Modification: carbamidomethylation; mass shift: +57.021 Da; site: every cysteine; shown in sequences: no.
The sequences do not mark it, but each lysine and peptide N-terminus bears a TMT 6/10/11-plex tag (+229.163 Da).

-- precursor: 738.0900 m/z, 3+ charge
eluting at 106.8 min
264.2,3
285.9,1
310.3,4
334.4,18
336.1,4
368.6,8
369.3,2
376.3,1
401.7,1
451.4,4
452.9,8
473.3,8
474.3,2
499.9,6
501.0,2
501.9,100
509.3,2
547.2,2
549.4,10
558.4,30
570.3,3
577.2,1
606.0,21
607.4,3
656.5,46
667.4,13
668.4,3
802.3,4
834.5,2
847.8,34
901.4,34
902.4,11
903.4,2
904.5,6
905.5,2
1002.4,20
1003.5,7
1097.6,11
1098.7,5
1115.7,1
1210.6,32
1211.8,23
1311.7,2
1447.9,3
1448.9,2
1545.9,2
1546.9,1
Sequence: TVFPGAVPVLPAS(+79.97)PPPK [99%]
Mods: phosphorylation on S13
Molecular formula: C97[13C]8H169N20[15N]2O27P
Calculated monoisotopic mass: 2211.2474 Da
Mass error: +0.3 ppm
Share of listed intensity explained: 87%
Taxon: Homo sapiens
Measured neutral mass: 2211.248 Da
What each peak is:
376.3: y1
473.3: y2
570.3: y3
667.4: y4
334.4: y4++
1002.4: y7
501.9: y7++
558.4: y8++
1311.7: y10
656.5: y10++
802.3: b6
901.4: b7
451.4: b7++
499.9: b8++
1097.6: b9
1210.6: b10
606.0: b10++
1545.9: b13
368.6: y5-H3PO4++
904.5: y7-H3PO4
452.9: y7-H3PO4++
607.4: y10-H3PO4++
1447.9: b13-H3PO4
549.4: b9++ or y8-H2O++
474.3: y2 M+1
668.4: y4 M+1
902.4: b7 M+1
1003.5: y7 M+1
1098.7: b9 M+1
1211.8: b10 M+1
1448.9: b13-H3PO4 M+1
1546.9: b13 M+1

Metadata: Taxonomy: Homo sapiens. The sample: strain: HEK293T; material: cells; extract: phosphopeptide enrichment (Fe-NTA); fraction: 1. Protease for the digest: trypsin. Acquisition: CID on Orbitrap Fusion Lumos. Low-resolution MS/MS; allow 0.5 m/z on fragment masses.